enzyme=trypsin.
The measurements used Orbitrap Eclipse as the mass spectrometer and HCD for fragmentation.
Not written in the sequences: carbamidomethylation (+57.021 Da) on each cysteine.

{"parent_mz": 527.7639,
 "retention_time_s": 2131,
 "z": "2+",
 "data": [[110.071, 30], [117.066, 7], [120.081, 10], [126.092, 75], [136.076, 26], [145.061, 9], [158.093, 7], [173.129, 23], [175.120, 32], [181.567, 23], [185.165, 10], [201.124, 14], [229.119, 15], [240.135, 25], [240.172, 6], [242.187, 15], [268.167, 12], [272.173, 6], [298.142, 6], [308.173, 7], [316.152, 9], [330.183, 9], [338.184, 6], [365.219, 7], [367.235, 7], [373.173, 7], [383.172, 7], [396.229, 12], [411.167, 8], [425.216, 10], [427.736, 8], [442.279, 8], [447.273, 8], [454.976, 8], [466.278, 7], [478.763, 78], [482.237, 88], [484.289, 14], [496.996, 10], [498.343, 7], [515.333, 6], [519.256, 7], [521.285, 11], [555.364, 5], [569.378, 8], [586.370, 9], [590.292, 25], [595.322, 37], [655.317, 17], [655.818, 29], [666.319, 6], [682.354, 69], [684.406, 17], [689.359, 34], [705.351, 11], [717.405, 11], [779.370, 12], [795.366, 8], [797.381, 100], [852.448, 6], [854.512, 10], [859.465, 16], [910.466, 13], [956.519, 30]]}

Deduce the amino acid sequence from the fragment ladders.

Precursor at m/z 527.7639 and 2+, hence neutral mass 1053.513 Da.

y series from the C-terminal end, starting value H2O + H+ (19.018):
y1 175.120: +156.102 = R
y2 338.184: +163.064 = Y
y3 425.216: +87.032 = S
y4 482.237: +57.021 = G
y5 595.322: +113.085 = L/I
y6 682.354: +87.032 = S
y7 797.381: +115.027 = D
y8 910.466: +113.085 = L/I
Subtract the last y ion from the whole peptide (MH+): 144.05 = a gap, perhaps G + S

The b series goes from the N-terminus, and its starting value is a proton (1.007):
b2 145.061: +144.054 = a gap, perhaps G + S
b4 373.173: +228.112 = a gap, perhaps D + L/I, or E + V, or M + P

So far the sequence reads <gap 144.054>LDSLGSYR, with masses in place of the unread parts. Leu and Ile weigh the same, so both are written L.

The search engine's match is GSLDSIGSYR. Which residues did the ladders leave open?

GS weighs 144.053, for the gap of 144.054.
Its calculated mass is 1053.509 Da, and the precursor gives 1053.513.

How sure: near certain
Identified fragments: 117.066 a2, 136.076 immonium Y, 145.061 b2, 158.093 y1-NH3, 175.120 y1, 240.135 b3-H2O, 298.142 SLD-H2O internal, 316.152 SLD internal, 338.184 y2, 373.173 b4, 425.216 y3, 482.237 y4, 595.322 y5, 682.354 y6, 779.370 y7-H2O, 797.381 y7, 910.466 y8